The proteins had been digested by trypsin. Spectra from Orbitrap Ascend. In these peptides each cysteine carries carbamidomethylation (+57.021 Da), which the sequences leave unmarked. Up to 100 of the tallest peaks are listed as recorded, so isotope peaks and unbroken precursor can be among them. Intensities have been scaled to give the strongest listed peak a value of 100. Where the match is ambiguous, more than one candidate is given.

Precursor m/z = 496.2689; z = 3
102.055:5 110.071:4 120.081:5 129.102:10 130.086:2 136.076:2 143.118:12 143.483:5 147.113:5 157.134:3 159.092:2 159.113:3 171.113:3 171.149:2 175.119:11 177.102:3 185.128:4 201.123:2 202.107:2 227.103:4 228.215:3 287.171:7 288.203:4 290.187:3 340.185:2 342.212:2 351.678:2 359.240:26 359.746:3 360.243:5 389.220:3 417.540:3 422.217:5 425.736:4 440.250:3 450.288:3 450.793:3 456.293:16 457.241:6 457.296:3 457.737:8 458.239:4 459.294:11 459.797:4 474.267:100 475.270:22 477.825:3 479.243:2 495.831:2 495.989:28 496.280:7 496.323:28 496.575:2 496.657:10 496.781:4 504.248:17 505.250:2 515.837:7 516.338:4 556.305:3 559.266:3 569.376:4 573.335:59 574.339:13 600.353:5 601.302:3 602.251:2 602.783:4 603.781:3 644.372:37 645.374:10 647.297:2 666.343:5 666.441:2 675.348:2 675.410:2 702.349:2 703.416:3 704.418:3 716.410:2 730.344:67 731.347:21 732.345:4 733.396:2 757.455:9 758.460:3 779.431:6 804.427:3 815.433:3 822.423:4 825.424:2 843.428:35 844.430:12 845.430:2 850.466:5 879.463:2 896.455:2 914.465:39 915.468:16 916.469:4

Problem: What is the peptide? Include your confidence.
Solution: KLM[Oxidation]DPELAVDALR (firm, 99%)

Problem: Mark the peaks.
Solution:
- 102.055: imm E
- 143.118: int AV-CO
- 157.134: int LA-CO
- 171.113: int AV
- 175.119: y(1)
- 185.128: int LA
- 227.103: int PE
- 287.171: y(5)²⁺
- 288.203: y(2)
- 340.185: int PEL
- 342.212: y(3)-NH3
- 359.240: y(3)
- 360.243: y(3) M+1
- 389.220: b(3)
- 422.217: b(7)²⁺
- 440.250: b(4)-CH4SO
- 457.241: y(4)-NH3
- 457.737: b(8)²⁺
- 458.239: b(8)²⁺ M+1
- 474.267: y(4)
- 475.270: y(4) M+1
- 504.248: b(4)
- 505.250: b(4) M+1
- 556.305: y(5)-NH3
- 573.335: y(5)
- 574.339: y(5) M+1
- 601.302: b(5)
- 644.372: y(6)
- 645.374: y(6) M+1
- 666.343: b(6)-CH4SO
- 702.349: a(6)
- 730.344: b(6)
- 731.347: b(6) M+1
- 732.345: b(6) M+2
- 757.455: y(7)
- 758.460: y(7) M+1
- 779.431: b(7)-CH4SO
- 815.433: a(7)
- 825.424: b(7)-H2O
- 843.428: b(7)
- 844.430: b(7) M+1
- 845.430: b(7) M+2
- 850.466: b(8)-CH4SO
- 896.455: b(8)-H2O
- 914.465: b(8)
- 915.468: b(8) M+1
- 916.469: b(8) M+2

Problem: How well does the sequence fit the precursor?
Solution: Computed m/z 496.2693, giving -0.8 ppm error.

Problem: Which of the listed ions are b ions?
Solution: b3, b4, b5, b6, b7 and b8.